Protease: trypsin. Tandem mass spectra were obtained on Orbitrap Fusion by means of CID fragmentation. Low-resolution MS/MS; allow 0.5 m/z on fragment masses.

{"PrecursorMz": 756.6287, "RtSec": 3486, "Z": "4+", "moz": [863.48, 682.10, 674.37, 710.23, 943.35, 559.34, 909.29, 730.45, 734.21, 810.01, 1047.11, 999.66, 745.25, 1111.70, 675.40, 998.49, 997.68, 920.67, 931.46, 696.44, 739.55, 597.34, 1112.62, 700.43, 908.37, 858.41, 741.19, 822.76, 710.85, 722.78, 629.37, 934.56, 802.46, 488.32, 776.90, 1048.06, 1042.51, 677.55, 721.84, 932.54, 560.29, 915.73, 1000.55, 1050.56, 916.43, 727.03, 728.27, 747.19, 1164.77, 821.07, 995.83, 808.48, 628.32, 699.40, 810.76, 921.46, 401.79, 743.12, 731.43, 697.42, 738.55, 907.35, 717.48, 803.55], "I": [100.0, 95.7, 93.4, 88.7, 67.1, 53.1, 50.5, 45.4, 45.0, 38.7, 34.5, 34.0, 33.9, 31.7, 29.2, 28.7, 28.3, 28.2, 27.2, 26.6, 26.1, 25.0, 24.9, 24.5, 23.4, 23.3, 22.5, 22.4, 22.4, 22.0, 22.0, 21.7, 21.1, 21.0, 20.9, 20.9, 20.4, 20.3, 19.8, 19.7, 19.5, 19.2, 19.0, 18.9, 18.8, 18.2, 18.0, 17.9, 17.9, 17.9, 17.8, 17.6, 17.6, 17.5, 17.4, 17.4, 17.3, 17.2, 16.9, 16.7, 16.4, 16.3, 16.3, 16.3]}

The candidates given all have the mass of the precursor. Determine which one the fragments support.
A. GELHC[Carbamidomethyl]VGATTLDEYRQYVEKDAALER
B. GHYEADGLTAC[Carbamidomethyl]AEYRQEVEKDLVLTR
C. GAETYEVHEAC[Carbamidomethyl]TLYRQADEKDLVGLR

A fits best. The b and y ion matches total 27 for A, 8 for B and 8 for C.

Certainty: 0.99
Fragment matches: y4+ (488.32) | y5+ (559.34) | y6+ (674.37) | y7+ (802.46) | y7++ (401.79) | y8+ (931.46) | y12++ (739.55) | y13++ (821.07) | y15++ (943.35) | y16++ (999.66) | y18+++ (734.21) | y20++ (1164.77) | y21+++ (810.01) | y22+++ (863.48) | b17++ (997.68) | b18++ (1047.11) | b19++ (1111.70) | a10+ (998.49) | b5+ or y10++ (597.34) | y5+ M+1 (560.29) | y6+ M+1 (675.40) | y8+ M+1 (932.54)